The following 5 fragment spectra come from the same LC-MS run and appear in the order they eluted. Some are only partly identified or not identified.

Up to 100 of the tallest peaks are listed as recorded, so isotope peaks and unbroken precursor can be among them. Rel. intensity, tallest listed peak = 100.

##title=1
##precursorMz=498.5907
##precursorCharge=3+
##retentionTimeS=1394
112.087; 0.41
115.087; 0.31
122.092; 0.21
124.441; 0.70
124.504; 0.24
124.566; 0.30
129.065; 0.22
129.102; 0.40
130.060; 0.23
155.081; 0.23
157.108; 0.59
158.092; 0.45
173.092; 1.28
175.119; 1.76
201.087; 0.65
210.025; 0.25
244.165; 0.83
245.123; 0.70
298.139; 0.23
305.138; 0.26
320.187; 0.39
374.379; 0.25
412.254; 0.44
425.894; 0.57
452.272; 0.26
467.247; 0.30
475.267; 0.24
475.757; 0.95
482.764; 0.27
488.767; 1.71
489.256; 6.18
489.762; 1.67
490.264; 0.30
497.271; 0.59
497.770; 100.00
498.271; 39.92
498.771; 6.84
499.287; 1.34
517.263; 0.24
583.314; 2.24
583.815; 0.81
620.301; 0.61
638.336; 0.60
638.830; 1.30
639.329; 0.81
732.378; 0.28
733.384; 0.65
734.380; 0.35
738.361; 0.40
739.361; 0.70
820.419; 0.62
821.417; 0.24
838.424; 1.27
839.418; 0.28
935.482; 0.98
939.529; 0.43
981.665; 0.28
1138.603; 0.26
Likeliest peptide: none found
Precursor neutral mass: 1492.750 Da

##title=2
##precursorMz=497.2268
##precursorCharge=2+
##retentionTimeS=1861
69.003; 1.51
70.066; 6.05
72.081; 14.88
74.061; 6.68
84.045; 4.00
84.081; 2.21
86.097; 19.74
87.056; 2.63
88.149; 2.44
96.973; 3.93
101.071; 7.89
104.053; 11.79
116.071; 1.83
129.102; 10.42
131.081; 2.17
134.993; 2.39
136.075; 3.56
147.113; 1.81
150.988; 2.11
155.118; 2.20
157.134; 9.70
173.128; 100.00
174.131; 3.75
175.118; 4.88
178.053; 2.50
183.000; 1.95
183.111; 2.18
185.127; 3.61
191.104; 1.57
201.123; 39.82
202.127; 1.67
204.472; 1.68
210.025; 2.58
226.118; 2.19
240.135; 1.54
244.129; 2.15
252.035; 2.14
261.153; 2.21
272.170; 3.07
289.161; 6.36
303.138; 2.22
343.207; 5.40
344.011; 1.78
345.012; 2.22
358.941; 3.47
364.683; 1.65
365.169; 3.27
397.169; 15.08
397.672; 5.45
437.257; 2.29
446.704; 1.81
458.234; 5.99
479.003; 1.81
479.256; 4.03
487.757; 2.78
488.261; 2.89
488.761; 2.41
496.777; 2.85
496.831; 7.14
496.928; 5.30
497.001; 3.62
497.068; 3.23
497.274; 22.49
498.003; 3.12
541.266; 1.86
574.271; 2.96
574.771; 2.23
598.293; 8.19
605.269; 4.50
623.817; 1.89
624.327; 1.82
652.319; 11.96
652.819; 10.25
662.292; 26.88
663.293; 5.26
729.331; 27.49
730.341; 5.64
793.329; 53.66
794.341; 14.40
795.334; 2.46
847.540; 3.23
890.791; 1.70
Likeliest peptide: TVMGM(+15.99)DAPR - 0.99
From protein: GS catalytic domain-containing protein (PANT1444_LOCUS18548, A0A7S0NDI9); Precursor neutral mass: 992.439 Da
What each peak is:
* 70.066 = imm P
* 72.081 = imm V
* 74.061 = a1
* 104.053 = imm M
* 173.128 = a2
* 174.131 = a2 13C
* 175.118 = y1
* 183.111 = b2-H2O
* 201.123 = b2
* 202.127 = b2 13C
* 272.170 = y2
* 303.138 = y5++
* 343.207 = y3
* 365.169 = y7-CH4SO++
* 397.169 = y7++
* 397.672 = y7++ 13C
* 446.704 = y8++
* 458.234 = y4
* 598.293 = y6-CH4SO
* 605.269 = y5
* 662.292 = y6
* 663.293 = y6 13C
* 729.331 = y7-CH4SO
* 730.341 = y7-CH4SO 13C
* 793.329 = y7

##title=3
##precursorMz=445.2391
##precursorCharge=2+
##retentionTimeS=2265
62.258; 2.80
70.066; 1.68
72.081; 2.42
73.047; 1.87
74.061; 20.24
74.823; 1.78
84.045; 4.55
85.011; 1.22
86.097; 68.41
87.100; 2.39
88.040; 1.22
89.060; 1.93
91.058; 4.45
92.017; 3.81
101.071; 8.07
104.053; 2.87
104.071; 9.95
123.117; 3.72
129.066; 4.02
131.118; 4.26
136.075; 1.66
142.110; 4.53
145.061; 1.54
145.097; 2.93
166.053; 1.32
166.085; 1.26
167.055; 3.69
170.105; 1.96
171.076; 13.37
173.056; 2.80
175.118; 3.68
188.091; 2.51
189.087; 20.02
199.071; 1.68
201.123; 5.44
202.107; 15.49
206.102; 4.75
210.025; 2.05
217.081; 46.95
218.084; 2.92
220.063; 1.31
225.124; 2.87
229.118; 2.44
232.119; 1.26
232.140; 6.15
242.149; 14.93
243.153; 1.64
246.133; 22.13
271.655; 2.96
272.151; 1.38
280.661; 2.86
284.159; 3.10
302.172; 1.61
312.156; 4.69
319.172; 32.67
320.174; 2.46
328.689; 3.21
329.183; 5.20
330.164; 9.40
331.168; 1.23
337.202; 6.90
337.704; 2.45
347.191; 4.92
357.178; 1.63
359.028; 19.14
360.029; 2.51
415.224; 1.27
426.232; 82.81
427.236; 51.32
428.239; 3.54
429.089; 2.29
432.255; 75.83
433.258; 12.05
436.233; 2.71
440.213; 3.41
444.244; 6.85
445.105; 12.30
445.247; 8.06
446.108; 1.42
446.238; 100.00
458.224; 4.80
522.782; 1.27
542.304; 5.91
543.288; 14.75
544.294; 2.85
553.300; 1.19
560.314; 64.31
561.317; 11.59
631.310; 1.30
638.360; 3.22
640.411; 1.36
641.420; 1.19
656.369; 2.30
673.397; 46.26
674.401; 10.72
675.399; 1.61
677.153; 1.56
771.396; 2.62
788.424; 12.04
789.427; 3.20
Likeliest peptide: TDLQLSGR - 0.99
From protein: GS catalytic domain-containing protein (PANT1444_LOCUS18548, A0A7S0NDI9); Precursor neutral mass: 888.464 Da
What each peak is:
* 74.061 = a1
* 84.045 = imm Q-NH3
* 86.097 = imm L/I
* 87.100 = imm L/I 13C
* 88.040 = imm D
* 101.071 = imm Q
* 145.061 = int SG
* 175.118 = y1
* 189.087 = a2
* 199.071 = b2-H2O
* 201.123 = int LS
* 217.081 = b2
* 218.084 = b2 13C
* 229.118 = int DL
* 232.140 = y2
* 242.149 = int LQ
* 243.153 = int LQ 13C
* 271.655 = y5-H2O++
* 272.151 = y5-NH3++
* 280.661 = y5++
* 302.172 = a3
* 312.156 = b3-H2O
* 319.172 = y3
* 320.174 = y3 13C
* 328.689 = y6-NH3++
* 329.183 = int QLS
* 330.164 = b3
* 331.168 = b3 13C
* 337.202 = y6++
* 337.704 = y6++ 13C
* 357.178 = int DLQ
* 432.255 = y4
* 433.258 = y4 13C
* 436.233 = precursor-H2O++
* 440.213 = b4-H2O
* 458.224 = b4
* 542.304 = y5-H2O
* 543.288 = y5-NH3
* 544.294 = y5-NH3 13C
* 553.300 = b5-H2O
* 560.314 = y5
* 561.317 = y5 13C
* 656.369 = y6-NH3
* 673.397 = y6
* 674.401 = y6 13C
* 675.399 = y6 13C2
* 771.396 = y7-NH3
* 788.424 = y7
* 789.427 = y7 13C

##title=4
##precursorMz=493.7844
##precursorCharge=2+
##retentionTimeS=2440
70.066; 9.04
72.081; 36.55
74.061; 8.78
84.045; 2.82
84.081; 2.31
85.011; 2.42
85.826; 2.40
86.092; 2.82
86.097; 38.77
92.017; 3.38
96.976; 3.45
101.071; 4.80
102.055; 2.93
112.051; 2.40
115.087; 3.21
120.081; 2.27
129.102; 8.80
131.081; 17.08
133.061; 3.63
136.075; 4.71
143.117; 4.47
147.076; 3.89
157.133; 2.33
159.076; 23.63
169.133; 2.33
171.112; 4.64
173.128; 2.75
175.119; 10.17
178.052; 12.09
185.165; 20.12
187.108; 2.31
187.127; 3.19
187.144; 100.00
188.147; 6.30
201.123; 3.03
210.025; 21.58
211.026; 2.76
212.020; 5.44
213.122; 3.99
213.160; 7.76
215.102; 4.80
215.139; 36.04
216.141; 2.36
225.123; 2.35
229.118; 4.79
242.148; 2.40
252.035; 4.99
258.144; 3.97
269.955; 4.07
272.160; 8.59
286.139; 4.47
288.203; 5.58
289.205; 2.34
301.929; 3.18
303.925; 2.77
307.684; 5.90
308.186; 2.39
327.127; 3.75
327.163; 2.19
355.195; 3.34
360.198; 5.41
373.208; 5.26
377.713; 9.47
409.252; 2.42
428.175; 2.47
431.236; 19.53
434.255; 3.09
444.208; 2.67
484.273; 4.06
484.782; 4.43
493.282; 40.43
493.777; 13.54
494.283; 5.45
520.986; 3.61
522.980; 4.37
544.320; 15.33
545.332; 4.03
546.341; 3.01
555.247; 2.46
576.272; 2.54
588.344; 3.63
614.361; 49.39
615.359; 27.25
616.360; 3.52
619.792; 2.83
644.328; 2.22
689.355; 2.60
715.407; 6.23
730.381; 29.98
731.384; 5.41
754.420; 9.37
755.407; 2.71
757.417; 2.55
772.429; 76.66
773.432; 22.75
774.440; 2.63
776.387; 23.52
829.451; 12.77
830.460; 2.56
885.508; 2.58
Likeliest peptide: TLGTPTQLR - 0.85
From protein: ABC transporter domain-containing protein (PANT1444_LOCUS16550, A0A7S0HVK1); Precursor neutral mass: 985.554 Da
What each peak is:
* 70.066 = imm P
* 74.061 = a1
* 84.045 = imm Q-NH3
* 86.097 = imm L/I
* 101.071 = imm Q
* 131.081 = int GT-CO
* 143.117 = int LG-CO
* 159.076 = int GT
* 171.112 = int LG
* 175.119 = y1
* 187.144 = a2
* 188.147 = a2 13C
* 215.139 = b2
* 216.141 = b2 13C
* 242.148 = int QL
* 272.160 = b3
* 288.203 = y2
* 289.205 = y2 13C
* 307.684 = y5++
* 308.186 = y5++ 13C
* 327.163 = int PTQ
* 355.195 = b4-H2O
* 373.208 = b4
* 377.713 = y7-H2O++
* 434.255 = y8-H2O++
* 484.782 = precursor-H2O++
* 614.361 = y5
* 615.359 = y5 13C
* 616.360 = y5 13C2
* 715.407 = y6
* 754.420 = y7-H2O
* 755.407 = y7-NH3
* 772.429 = y7
* 773.432 = y7 13C
* 774.440 = y7 13C2
* 885.508 = y8

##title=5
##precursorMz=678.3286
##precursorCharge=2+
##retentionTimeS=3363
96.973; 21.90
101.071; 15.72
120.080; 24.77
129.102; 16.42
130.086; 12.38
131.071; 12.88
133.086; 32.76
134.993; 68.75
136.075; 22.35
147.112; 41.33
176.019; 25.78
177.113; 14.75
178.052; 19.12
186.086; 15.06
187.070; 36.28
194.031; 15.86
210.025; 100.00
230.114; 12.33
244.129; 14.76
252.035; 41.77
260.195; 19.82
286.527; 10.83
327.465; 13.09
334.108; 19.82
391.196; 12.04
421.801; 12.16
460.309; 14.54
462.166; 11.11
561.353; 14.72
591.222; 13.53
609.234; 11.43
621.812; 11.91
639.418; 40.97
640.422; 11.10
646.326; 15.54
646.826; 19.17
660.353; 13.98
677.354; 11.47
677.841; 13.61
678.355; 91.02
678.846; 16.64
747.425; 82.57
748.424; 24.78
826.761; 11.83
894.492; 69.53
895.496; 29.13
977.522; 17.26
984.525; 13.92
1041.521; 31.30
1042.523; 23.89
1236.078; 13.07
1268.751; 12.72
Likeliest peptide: GAGEM(+15.99)FGETSLLK - 0.99
From protein: cGMP-dependent protein kinase (PANT1444_LOCUS8596, A0A7S0HLR9); Precursor neutral mass: 1354.643 Da
What each peak is:
* 101.071 = a2
* 120.080 = imm F
* 129.102 = y1-H2O
* 130.086 = y1-NH3
* 147.112 = y1
* 186.086 = b3
* 260.195 = y2
* 334.108 = int GEM(+15.99)
* 460.309 = y4
* 462.166 = b5
* 561.353 = y5
* 591.222 = b6-H2O
* 609.234 = b6
* 646.326 = precursor-CH4SO++
* 646.826 = precursor-CH4SO++ 13C
* 747.425 = y7
* 748.424 = y7 13C
* 894.492 = y8
* 895.496 = y8 13C
* 977.522 = y9-CH4SO
* 1041.521 = y9
* 1042.523 = y9 13C

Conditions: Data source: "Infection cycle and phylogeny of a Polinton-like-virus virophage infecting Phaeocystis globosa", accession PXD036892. The study isolates and characterises a virophage (PgVV-14T) that co-infects the alga Phaeocystis globosa together with the giant virus PgV-14T. Proteomics was done on purified viral particles, a virophage-only lysate, and infected versus control cells at early, middle and late infection (4, 6 and 8 h). The sample was digested using trypsin. Tandem mass spectra were obtained by HCD.